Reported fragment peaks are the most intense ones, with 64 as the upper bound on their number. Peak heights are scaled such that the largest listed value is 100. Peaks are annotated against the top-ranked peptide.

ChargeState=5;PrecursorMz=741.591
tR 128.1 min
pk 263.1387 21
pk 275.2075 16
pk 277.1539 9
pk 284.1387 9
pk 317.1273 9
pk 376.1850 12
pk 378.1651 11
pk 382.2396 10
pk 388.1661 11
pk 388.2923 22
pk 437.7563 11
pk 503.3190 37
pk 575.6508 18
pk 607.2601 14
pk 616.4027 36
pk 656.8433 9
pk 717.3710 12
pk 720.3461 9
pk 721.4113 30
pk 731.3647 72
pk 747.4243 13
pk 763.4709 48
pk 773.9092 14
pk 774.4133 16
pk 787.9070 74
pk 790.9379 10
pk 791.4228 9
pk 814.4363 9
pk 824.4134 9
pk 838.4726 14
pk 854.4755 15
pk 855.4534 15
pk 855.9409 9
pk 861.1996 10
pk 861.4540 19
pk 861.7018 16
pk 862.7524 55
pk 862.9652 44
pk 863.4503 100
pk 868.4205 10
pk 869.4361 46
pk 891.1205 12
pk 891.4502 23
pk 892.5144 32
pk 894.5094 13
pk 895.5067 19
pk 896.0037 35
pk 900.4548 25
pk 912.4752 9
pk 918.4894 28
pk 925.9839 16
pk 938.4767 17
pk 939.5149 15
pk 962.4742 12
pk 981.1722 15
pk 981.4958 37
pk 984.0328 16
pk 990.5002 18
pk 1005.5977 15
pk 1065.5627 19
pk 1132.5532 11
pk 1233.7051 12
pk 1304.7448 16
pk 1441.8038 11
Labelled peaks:
mz,ion
275.2075,y2 +KK
388.2923,y3 +L
503.3190,y4 +D
616.4027,y5 +L
763.4709,y6 +F
382.2396,y6++
892.5144,y7 +E
1005.5977,y8 +L
1233.7051,y10 +DI
1304.7448,y11 +A
1441.8038,y12 +H
721.4113,y12++
862.9652,y14++ +PW
575.6508,y14+++
984.0328,y16++ +LE
1065.5627,y17++ +Y
263.1387,b2 +YV
378.1651,b3 +D
731.3647,b14++
787.9070,b15++ +I
869.4361,b16++ +Y
925.9839,b17++ +L
990.5002,b18++ +E
824.4134,b22+++
862.7524,b23+++ +D
900.4548,b24+++ +I
437.7563,y7-H2O++
918.4894,y15-H2O++
981.4958,b18-H2O++
277.1539,internal IY
284.1387,internal PW
376.1850,internal FLD
607.2601,internal PWHAD
720.3461,internal PWHADI
Top candidate: YVDQGGNKRPGAFAIYLEPWHADILEFLDLKK
Certainty: 99%
Modifications: none | Formula: C174H259N43O47 | Intensity explained: 63% | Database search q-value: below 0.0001 | Protein: Ribonucleoside-diphosphate reductase (NEMVEDRAFT_v1g158066, A7RFW8) | Taxon: Nematostella vectensis

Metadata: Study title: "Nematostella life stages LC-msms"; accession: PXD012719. The sample was taken from Nematostella vectensis. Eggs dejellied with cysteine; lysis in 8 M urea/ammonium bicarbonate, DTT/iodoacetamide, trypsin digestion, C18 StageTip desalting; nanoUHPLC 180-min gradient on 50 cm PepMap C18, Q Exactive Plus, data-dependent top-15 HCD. enzyme=trypsin. Fragmentation used: HCD.